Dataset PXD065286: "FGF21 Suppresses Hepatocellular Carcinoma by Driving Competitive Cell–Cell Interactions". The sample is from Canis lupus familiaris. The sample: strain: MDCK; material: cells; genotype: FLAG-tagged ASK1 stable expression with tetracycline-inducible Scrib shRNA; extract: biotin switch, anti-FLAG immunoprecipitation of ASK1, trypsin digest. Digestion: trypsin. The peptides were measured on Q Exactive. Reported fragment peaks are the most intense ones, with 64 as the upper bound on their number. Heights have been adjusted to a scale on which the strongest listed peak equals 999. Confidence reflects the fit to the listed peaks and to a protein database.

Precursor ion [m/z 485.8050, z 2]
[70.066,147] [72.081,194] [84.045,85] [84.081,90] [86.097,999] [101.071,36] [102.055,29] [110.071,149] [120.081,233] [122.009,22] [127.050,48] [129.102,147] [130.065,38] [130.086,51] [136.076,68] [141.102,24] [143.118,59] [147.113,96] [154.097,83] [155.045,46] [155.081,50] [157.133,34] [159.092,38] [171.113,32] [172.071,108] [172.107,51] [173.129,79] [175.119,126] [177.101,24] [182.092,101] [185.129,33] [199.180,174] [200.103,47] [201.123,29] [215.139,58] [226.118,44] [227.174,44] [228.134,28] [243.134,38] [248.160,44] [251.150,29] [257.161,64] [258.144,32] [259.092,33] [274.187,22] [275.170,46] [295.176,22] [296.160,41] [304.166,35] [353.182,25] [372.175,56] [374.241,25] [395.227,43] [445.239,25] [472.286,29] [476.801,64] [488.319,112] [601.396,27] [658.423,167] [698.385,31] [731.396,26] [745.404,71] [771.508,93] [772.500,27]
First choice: QALGITIVR
ID confidence: confident
Runners-up: -
Mods: none | Calculated monoisotopic mass: 969.5971 Da | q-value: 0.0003 | Measured neutral mass: 969.595 Da | Stretches of unproven order: Q1-A2, T6-I7
Peak labels: 86.10 [imm(L/I)], 72.08 [imm(V)], 658.42 [y6], 175.12 [y1], 488.32 [y4], 182.09 [b2-H2O], 771.51 [y7], 84.05 [imm(Q-NH3)], 257.16 [y2-NH3], 476.80 [precursor-H2O^2], 143.12 [int. LG-CO], 215.14 [int. IT], 172.11 [a2], 200.10 [b2], 296.16 [b3-NH3], 101.07 [a1], 157.13 [int. AL-CO], 185.13 [int. AL], 171.11 [int. LG], 601.40 [y5], 353.18 [b4-NH3], 274.19 [y2], 295.18 [b3-H2O]